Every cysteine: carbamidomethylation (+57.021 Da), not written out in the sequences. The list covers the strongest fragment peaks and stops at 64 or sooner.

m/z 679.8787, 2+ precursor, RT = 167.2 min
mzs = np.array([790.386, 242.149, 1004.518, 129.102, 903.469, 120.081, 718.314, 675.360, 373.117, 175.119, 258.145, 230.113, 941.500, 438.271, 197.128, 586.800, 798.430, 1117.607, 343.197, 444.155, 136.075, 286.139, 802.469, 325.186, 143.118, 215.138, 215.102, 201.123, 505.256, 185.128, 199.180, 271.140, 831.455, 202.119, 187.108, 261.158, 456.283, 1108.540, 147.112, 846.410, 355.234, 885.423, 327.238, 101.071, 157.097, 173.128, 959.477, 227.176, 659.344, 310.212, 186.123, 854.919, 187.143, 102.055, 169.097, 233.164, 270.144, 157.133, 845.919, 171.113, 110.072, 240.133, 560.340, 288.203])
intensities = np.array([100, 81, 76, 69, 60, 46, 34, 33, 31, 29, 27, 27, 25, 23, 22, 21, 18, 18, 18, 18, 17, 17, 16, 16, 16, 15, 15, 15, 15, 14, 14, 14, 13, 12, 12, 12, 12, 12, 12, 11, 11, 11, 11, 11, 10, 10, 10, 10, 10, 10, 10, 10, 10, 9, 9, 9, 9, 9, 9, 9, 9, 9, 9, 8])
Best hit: GALLTLN(+0.98)GIAAGMR
P(correct): 99%
Chemical formula: C58H103N17O18S | Precursor mass error: +3.0 ppm | Matched intensity: 39% | Backbone bonds with an ion: 7 of 13 | Measured neutral mass: 1357.743 Da | Stretches of unproven order: G1-L3, G8-I9, A10-M13
Fragment matches: 175.119 [y1], 505.256 [y5], 675.360 [y7], 790.386 [y8], 903.469 [y9], 1004.518 [y10], 1117.607 [y11], 242.149 [b3], 355.234 [b4], 456.283 [b5], 438.271 [b5-H2O], 101.071 [a2], 327.238 [a4], 286.139 [internal LN(+0.98)G]

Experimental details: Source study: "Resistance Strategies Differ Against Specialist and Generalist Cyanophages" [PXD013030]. The digestion used trypsin. Instrument: Q Exactive (fragmentation by HCD).